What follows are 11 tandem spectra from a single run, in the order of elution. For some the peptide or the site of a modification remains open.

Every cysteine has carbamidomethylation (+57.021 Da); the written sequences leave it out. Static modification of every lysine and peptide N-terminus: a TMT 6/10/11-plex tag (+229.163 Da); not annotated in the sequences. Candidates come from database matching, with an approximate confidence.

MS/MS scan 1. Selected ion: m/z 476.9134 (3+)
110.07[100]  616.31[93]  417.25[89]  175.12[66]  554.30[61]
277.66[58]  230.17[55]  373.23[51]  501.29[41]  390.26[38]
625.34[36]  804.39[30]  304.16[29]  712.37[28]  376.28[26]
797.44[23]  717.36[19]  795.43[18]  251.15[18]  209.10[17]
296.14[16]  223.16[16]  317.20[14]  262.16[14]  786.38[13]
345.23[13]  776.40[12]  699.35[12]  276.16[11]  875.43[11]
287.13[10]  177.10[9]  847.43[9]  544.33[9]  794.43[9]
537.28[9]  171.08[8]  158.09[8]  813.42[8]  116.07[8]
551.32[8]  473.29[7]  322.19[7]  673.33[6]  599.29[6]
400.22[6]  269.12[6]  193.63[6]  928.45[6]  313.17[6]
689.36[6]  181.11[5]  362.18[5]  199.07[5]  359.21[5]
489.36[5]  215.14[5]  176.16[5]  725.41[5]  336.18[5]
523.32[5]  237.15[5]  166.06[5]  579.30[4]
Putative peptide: E[Methyl]QDTSAHLER
Probability: 0.90
Mods: methylation on E1
Precursor error: -1.7 ppm
Assigned peaks: 110.07 imm(H), 616.31 b3+, 417.25 y3+, 175.12 y1+, 554.30 y4+, 277.66 y4++, 230.17 whole tag, 373.23 b1+, 501.29 b2+, 625.34 y5+, 804.39 b5+, 304.16 y2+, 712.37 y6+, 717.36 b4+, 251.15 internal-HL, 209.10 internal-AH, 296.14 internal-SAH, 223.16 internal-HL-CO, 786.38 b5-H2O+, 345.23 a1+, 776.40 a5+, 699.35 b4-H2O+, 875.43 b6+, 287.13 y2-NH3+, 847.43 a6+, 537.28 y4-NH3+, 158.09 y1-NH3+, 813.42 y7+, 473.29 a2+, 322.19 internal-AHL, 599.29 b3-NH3+, 400.22 y3-NH3+, 928.45 y8+, 313.17 y5++, 689.36 a4+, 181.11 internal-AH-CO

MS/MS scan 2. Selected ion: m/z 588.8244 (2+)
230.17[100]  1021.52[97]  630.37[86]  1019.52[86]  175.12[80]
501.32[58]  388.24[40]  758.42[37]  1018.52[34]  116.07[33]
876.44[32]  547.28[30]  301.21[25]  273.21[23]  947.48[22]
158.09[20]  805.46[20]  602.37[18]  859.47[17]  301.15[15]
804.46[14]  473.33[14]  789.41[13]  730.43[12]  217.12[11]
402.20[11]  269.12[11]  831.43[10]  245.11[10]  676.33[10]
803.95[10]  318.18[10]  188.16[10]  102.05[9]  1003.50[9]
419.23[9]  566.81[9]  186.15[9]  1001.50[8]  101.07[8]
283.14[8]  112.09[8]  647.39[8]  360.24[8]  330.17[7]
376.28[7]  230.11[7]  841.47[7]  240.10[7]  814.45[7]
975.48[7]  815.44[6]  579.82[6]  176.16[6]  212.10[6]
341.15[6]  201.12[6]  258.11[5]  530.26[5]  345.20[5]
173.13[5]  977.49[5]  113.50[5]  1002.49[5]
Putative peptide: ASLEQTE[Methyl]R
Probability: 0.90
Mods: methylation on E7
Precursor error: -0.6 ppm
Organism: Mus musculus
Assigned peaks: 230.17 whole tag, 630.37 b4+, 175.12 y1+, 501.32 b3+, 388.24 b2+, 758.42 b5+, 876.44 y7+, 547.28 y4+, 301.21 b1+, 273.21 a1+, 158.09 y1-NH3+, 602.37 a4+, 859.47 b6+, 301.15 y2-NH3+, 473.33 a3+, 789.41 y6+, 730.43 a5+, 217.12 internal-TE[Methyl]-CO, 402.20 y3-NH3+, 245.11 internal-TE[Methyl], 676.33 y5+, 318.18 y2+, 102.05 imm(E), 419.23 y3+, 101.07 imm(Q), 112.09 imm(R-NH3), 360.24 a2+, 330.17 internal-SLE, 230.11 internal-QT, 841.47 b6-H2O+, 240.10 internal-EQ-H2O, 579.82 precursor-H2O++, 212.10 internal-QT-H2O, 201.12 internal-SL, 258.11 internal-EQ, 530.26 y4-NH3+, 173.13 internal-SL-CO

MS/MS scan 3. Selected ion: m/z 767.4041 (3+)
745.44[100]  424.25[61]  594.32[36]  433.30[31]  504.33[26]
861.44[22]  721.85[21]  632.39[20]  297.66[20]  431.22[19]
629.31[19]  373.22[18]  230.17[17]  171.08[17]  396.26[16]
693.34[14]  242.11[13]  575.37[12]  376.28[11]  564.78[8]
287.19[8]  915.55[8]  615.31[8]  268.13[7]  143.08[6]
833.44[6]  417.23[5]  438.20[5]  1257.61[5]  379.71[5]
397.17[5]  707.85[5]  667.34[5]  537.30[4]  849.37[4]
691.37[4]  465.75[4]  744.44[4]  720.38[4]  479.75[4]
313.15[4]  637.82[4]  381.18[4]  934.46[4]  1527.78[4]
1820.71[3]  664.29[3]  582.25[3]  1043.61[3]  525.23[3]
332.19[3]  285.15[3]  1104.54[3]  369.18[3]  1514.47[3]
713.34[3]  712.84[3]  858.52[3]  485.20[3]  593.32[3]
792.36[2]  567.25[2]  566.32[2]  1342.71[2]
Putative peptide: GHP[Oxidation]GPP[Oxidation]GPP[Oxidation]GEQGLP[Oxidation]GAAGK
Probability: 0.75
Assigned peaks: 745.44 y6+, 424.25 b2+, 594.32 b4+, 433.30 y2+, 504.33 y3+, 861.44 b7+, 721.85 b13++, 632.39 y5+, 297.66 b4++, 431.22 b7++, 629.31 b11++, 373.22 y6++, 230.17 whole tag, 171.08 internal-P[Oxidation]G, 396.26 a2+, 693.34 b12++, 242.11 internal-P[Oxidation]GA, 575.37 y4+, 376.28 y1+, 564.78 b10++, 287.19 b1+, 915.55 y8+, 268.13 internal-P[Oxidation]GP, 143.08 internal-AA, 833.44 a7+, 438.20 internal-P[Oxidation]GPP[Oxidation]G, 1257.61 b11+, 397.17 internal-PP[Oxidation]GE, 537.30 b3+, 691.37 b5+, 720.38 y13++, 479.75 b8++, 313.15 internal-P[Oxidation]GAA, 381.18 internal-P[Oxidation]GPP[Oxidation], 934.46 b18++, 582.25 internal-PP[Oxidation]GEQG, 1043.61 y9+, 525.23 internal-PP[Oxidation]GEQ, 713.34 b13-H2O++ 13C, 712.84 b13-H2O++, 858.52 y7+, 485.20 internal-P[Oxidation]GEQG, 567.25 internal-P[Oxidation]GPP[Oxidation]GE, 566.32 a4+, 1342.71 y12+

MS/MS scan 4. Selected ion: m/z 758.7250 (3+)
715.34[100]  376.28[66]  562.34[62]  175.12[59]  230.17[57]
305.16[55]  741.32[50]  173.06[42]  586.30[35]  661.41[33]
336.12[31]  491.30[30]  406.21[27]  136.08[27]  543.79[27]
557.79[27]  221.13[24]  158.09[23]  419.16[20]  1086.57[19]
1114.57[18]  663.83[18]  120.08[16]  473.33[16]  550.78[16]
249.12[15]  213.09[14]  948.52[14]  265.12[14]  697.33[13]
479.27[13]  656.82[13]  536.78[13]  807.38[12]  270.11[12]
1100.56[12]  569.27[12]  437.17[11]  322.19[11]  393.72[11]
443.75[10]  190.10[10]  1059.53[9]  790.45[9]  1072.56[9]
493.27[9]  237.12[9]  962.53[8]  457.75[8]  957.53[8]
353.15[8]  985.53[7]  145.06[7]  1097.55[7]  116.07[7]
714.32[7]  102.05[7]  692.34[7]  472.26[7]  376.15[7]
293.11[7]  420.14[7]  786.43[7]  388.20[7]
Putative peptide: QREE[Methyl]QAEPDGTEVADK
Probability: 0.70
Other possibilities: QRE[Methyl]EQAEPDGTEVADK (confidence 0.20)
Assigned peaks (top candidate): 376.28 y1+, 562.34 y3+, 230.17 whole tag, 661.41 y4+, 491.30 y2+, 557.79 b7++, 1086.57 a7+, 1114.57 b7+, 663.83 b9++, 948.52 y7+, 807.38 b12++, 270.11 internal-PDG, 322.19 b3++, 393.72 b4++, 790.45 y5+, 493.27 b6++, 457.75 b5++, 957.53 a6+, 985.53 b6+, 1097.55 b7-NH3+, 102.05 imm(E), 692.34 b10++, 786.43 b4+

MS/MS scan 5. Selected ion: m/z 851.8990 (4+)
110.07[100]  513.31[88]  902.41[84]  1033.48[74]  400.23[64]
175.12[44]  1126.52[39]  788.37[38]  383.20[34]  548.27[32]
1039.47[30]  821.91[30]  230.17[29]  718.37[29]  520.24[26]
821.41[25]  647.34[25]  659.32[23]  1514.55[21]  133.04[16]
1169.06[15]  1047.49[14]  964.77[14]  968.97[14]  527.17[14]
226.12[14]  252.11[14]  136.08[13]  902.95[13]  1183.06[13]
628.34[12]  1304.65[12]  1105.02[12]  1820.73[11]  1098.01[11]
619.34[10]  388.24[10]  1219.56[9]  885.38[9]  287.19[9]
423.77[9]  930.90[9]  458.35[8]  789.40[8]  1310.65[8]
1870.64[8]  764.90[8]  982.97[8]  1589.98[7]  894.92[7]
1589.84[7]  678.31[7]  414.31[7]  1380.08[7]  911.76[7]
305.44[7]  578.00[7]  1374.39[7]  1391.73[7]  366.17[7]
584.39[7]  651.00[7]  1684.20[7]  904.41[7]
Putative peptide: GTCVAAEDQRPINYCETGLHNCDIPQR with an M+1 precursor
Probability: 0.90
Mods: only the fixed ones
Organism: Mus musculus
Assigned peaks: 110.07 imm(H), 513.31 y4+, 902.41 y7+, 1033.48 b8+, 400.23 y3+, 175.12 y1+, 1126.52 b18++, 788.37 y6+, 383.20 y3-NH3+, 548.27 b3+, 1039.47 y8+, 821.91 b13++ 13C, 230.17 whole tag, 718.37 b5+, 520.24 y8++, 821.41 b13++, 647.34 b4+, 659.32 b10++, 133.04 imm(C(cam)), 1047.49 b16++, 527.17 internal-HNCD, 226.12 internal-PQ, 252.11 internal-HN, 136.08 imm(Y), 902.95 b14++, 1183.06 b19++, 628.34 y5+, 1098.01 b17++, 619.34 a4+, 388.24 b2+, 885.38 y7-NH3+, 287.19 b1+, 982.97 b15++

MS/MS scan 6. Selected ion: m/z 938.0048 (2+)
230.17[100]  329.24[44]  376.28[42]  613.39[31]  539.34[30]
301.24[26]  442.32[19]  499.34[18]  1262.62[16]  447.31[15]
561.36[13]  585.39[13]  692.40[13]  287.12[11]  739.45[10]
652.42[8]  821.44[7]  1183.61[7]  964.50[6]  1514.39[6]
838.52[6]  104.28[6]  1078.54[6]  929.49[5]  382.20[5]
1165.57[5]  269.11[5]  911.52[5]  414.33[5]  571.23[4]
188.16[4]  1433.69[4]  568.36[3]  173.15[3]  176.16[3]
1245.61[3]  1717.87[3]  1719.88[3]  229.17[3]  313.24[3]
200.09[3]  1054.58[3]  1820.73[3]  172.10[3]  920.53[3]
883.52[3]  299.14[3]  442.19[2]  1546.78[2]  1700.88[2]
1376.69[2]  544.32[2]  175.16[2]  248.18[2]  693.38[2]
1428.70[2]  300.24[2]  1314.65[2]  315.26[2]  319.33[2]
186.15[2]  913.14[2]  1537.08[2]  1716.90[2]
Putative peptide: VLGNPSNE[Methyl]EMNAK
Probability: 0.90
Mods: methylation on E8
Precursor error: -1.2 ppm
Organism: Mus musculus
Assigned peaks: 230.17 whole tag, 329.24 b1+, 376.28 y1+, 613.39 b4+, 301.24 a1+, 442.32 b2+, 499.34 b3+, 1262.62 y9+, 447.31 y2+, 561.36 y3+, 585.39 a4+, 692.40 y4+, 821.44 y5+, 1183.61 b9+, 964.50 y6+, 1078.54 y7+, 929.49 precursor-NH3++, 1165.57 y8+, 911.52 b7+, 414.33 a2+, 571.23 internal-PSNE[Methyl]E, 1433.69 y11+, 1245.61 y9-NH3+, 1054.58 b8+, 883.52 a7+, 299.14 internal-NPS, 442.19 internal-PSNE[Methyl], 1546.78 y12+, 1428.70 b11+, 1314.65 b10+

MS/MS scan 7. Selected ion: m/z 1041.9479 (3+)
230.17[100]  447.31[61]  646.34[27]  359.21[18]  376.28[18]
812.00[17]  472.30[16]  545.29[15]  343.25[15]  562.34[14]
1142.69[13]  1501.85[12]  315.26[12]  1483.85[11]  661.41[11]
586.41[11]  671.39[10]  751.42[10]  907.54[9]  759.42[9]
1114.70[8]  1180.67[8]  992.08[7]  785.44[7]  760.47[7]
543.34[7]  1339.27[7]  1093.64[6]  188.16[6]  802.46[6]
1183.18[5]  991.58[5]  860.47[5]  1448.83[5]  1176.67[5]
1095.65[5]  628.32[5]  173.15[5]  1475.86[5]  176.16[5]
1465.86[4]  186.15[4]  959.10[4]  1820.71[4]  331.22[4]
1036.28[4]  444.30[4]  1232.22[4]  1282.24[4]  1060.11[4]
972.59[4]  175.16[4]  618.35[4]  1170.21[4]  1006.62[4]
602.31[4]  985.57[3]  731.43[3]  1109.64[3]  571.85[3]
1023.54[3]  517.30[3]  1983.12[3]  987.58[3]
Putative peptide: not identified

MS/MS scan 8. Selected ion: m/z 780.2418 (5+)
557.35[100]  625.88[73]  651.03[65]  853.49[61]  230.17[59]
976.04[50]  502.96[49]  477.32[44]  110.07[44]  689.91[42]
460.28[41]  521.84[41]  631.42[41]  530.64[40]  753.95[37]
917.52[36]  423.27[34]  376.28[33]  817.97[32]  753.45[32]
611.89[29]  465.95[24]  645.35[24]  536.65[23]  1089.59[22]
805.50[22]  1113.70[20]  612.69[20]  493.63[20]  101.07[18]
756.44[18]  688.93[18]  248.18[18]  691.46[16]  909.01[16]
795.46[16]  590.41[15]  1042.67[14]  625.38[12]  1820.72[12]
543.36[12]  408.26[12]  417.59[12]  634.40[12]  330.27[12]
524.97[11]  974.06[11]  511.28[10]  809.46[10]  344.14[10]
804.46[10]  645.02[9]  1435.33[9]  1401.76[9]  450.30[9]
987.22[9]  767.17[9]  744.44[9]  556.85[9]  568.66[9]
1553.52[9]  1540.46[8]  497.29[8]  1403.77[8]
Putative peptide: KALQE[Methyl]AHQQTLDDLQAEEDKVNTLTK
Probability: 0.90
Mods: methylation on E5
Precursor error: +1.5 ppm
Assigned peaks: 557.35 b6++, 625.88 b7++, 651.03 b13+++, 853.49 y11++, 230.17 whole tag, 976.04 b13++, 502.96 b9+++, 477.32 y2+, 110.07 imm(H), 689.91 b8++, 460.28 b8+++, 521.84 b5++, 631.42 y7++, 753.95 b9++, 917.52 y12++, 376.28 y1+, 817.97 y10++, 753.45 y9++, 536.65 b10+++, 805.50 y5+, 1113.70 b6+, 612.69 b12+++, 101.07 imm(Q), 688.93 y8++, 691.46 y4+, 909.01 y12-NH3++, 795.46 b10-H2O++, 590.41 y3+, 1042.67 b5+, 417.59 b7+++, 974.06 y13++, 809.46 y10-NH3++, 344.14 internal-LDD, 804.46 b10++, 450.30 b4++, 744.44 y9-H2O++

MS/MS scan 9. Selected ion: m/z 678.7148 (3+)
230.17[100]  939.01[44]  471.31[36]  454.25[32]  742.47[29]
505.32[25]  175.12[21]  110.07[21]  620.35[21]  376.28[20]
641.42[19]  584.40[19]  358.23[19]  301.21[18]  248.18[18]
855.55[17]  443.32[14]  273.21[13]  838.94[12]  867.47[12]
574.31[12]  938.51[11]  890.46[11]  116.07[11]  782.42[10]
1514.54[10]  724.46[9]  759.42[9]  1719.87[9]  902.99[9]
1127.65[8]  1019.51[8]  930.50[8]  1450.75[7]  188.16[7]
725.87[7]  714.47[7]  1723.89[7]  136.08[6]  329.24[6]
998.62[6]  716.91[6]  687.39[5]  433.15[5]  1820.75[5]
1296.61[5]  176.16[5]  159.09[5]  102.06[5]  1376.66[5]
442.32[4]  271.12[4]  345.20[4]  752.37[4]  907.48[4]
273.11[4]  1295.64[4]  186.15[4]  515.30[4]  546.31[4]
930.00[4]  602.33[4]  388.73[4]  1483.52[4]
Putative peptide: AGLLGTLE[Methyl]EMRDEK
Probability: 0.85
Other possibilities: AGLLGTLEE[Methyl]MRDEK (confidence 0.05)
Mods: methylation on E8
Precursor error: -0.3 ppm
Organism: Mus musculus
Assigned peaks (top candidate): 230.17 whole tag, 471.31 b3+, 454.25 y5++, 742.47 b6+, 505.32 y2+, 620.35 y3+, 376.28 y1+, 641.42 b5+, 584.40 b4+, 358.23 b2+, 301.21 b1+, 855.55 b7+, 443.32 a3+, 273.21 a1+, 867.47 y13++, 890.46 y5-NH3+, 782.42 y11++, 724.46 b6-H2O+, 759.42 y4-NH3+, 1127.65 b9+, 1019.51 y6-NH3+, 1450.75 y10+, 725.87 y10++, 714.47 a6+, 998.62 b8+, 102.06 imm(E), 907.48 y5+, 273.11 internal-E[Methyl]E, 602.33 y3-H2O+, 388.73 y4++

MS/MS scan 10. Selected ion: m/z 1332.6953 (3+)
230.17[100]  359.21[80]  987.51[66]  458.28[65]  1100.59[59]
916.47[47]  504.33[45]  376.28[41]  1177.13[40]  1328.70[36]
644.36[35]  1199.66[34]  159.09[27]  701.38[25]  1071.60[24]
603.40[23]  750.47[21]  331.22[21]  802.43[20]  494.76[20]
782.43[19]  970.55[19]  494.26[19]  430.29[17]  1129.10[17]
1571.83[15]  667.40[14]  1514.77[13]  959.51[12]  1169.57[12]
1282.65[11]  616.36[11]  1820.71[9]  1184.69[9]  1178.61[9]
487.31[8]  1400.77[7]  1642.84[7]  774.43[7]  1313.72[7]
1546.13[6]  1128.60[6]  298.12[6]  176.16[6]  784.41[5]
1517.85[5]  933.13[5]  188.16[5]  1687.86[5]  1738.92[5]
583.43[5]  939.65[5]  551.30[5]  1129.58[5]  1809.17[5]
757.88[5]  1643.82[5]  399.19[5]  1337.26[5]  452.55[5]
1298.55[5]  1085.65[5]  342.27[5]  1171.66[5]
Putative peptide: EVWGTNALVEWQPPKDDGNSEITGYFVQK with an M+1 precursor
Probability: 0.65
Other possibilities: EVWGTNALVEWQ[Deamidated]PPKDDGNSEITGYFVQK (confidence 0.15); EVWGTNALVEWQPPKDDGN[Deamidated]SEITGYFVQK (confidence 0.10)
Organism: Mus musculus
Assigned peaks (top candidate): 230.17 whole tag, 359.21 b1+, 987.51 b7+, 458.28 b2+, 1100.59 b8+, 916.47 b6+, 504.33 y2+, 376.28 y1+, 1177.13 y17++, 1328.70 b10+, 644.36 b3+, 1199.66 b9+, 159.09 imm(W), 701.38 b4+, 1071.60 y7+, 603.40 y3+, 750.47 y4+, 331.22 a1+, 802.43 b5+, 782.43 internal-PPKDD, 970.55 y6+, 430.29 a2+, 1129.10 y16++ 13C, 1571.83 y12+, 667.40 internal-PPKD, 1514.77 b11+, 959.51 a7+, 616.36 a3+, 1184.69 y8+, 487.31 y2-NH3+, 1400.77 y10+, 1642.84 b12+, 774.43 a5+, 1313.72 y9+, 1128.60 y16++, 1643.82 b12+ 13C, 1171.66 a9+

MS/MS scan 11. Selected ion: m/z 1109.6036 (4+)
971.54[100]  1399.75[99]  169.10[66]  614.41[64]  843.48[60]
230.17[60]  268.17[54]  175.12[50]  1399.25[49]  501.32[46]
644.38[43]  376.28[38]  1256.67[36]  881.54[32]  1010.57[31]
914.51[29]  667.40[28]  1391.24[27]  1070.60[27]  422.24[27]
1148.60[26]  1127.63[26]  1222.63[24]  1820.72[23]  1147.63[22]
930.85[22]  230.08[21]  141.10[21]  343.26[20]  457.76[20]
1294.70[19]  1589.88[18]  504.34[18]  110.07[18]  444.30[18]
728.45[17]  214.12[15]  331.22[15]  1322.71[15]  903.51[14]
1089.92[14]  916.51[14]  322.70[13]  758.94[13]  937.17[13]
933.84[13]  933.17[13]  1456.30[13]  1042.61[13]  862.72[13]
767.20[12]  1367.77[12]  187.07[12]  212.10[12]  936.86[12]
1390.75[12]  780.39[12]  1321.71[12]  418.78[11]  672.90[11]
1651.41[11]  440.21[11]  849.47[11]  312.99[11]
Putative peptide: ISAINDAGVGEPAVIPN[Deamidated]VEIVEKEVAPDFELDAELRR with an M+1 precursor
Probability: 0.50
Other possibilities: ISAINDAGVGEPAVIPNVEIVEKEVAPDFELDAELRR with an M+2 precursor (confidence 0.40)
Organism: Mus musculus
Assigned peaks (top candidate): 971.54 b8+, 1399.75 y22++, 169.10 internal-PA, 614.41 b4+, 843.48 b6+, 230.17 whole tag, 268.17 internal-PAV, 175.12 y1+, 501.32 b3+, 644.38 y5+, 1256.67 b11+, 914.51 b7+, 1391.24 y22-NH3++, 1070.60 b9+, 1148.60 y9+, 1127.63 b10+, 230.08 internal-ND, 141.10 internal-PA-CO, 343.26 b1+, 1589.88 y26++, 444.30 y3+, 728.45 b5+, 214.12 internal-GVG, 331.22 y2+, 322.70 y5++, 1456.30 y23++, 1042.61 a9+, 187.07 internal-DA, 1390.75 y22-H2O++

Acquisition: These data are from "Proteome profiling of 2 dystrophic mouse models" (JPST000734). Origin (species): Mus musculus. Recorded for this sample: strain: C57BL/6 background; material: tibialis anterior muscle; health: mixed: healthy and Duchenne muscular dystrophy models; time: 16 weeks of age; multiplexed genotypes: wild type, mdx, mdx52 (3 mice each). Digestion: trypsin. Instrument: Q Exactive; fragmentation: HCD.